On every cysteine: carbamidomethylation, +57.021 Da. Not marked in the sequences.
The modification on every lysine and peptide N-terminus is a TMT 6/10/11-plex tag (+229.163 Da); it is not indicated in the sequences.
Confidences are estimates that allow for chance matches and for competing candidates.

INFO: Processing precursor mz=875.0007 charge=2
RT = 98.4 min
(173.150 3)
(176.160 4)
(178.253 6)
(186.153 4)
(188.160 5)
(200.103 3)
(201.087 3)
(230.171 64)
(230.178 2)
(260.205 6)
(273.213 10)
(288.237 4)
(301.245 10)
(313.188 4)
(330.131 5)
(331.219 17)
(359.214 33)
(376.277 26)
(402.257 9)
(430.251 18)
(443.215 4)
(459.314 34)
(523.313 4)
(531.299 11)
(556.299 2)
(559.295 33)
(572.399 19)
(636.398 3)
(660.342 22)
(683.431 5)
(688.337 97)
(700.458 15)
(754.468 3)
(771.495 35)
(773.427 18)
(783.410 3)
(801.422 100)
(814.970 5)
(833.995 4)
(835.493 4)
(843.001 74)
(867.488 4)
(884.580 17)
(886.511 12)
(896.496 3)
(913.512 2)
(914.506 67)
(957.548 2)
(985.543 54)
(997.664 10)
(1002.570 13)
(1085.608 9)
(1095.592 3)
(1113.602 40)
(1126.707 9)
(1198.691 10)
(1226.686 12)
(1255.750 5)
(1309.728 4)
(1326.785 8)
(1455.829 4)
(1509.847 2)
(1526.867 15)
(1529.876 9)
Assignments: y1 +K 376.277; y2 +M[Oxidation] 523.313; y3 +I 636.398; y5 +AQ 835.493; b1 +E 359.214; b2 +A 430.251; b3 +E 559.295; b4 +E 688.337; b5 +L 801.422; b6 +I 914.506; b7 +A 985.543; b8 +Q 1113.602; b9 +I 1226.686; y2-CH4SO 459.314; y3-CH4SO 572.399; y4-CH4SO 700.458; y5-CH4SO 771.495; y6-CH4SO 884.580; y7-CH4SO 997.664; y8-CH4SO 1126.707; y9-CH4SO 1255.750; y10-CH4SO 1326.785; b5-H2O 783.410; b6-H2O 896.496; b8-H2O 1095.592; b10-CH4SO 1309.728; a1 331.219; a2 402.257; a3 531.299; a4 660.342; a5 773.427; a6 886.511; a7 957.548; a8 1085.608; a9 1198.691; parent-CH4SO 2+ 843.001; AQ internal 200.103; AE internal 201.087; IAQ internal 313.188; AEE internal 330.131; AEEL internal 443.215; tag ion 230.171
Best match: EAEELIAQIM[Oxidation]K, 0.99
Theoretical neutral mass: 1747.9796 Da | Mass error: +4.2 ppm | Matched intensity: 88% | From protein: LUD domain-containing protein (Dhaf_3084, B8G046) | Location: 30-40 | Order not shown by the fragments: none

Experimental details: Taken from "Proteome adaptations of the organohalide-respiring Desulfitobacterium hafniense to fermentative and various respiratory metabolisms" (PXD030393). In terms of species, the sample is from Desulfitobacterium hafniense DCB-2. Recorded for this sample: strain: DCB-2; material: cells; extract: OFF-Gel peptide fraction; fraction: 01. Proteins were digested with trypsin. The fragmentation method was HCD, and the measurements were made on Orbitrap Fusion Lumos.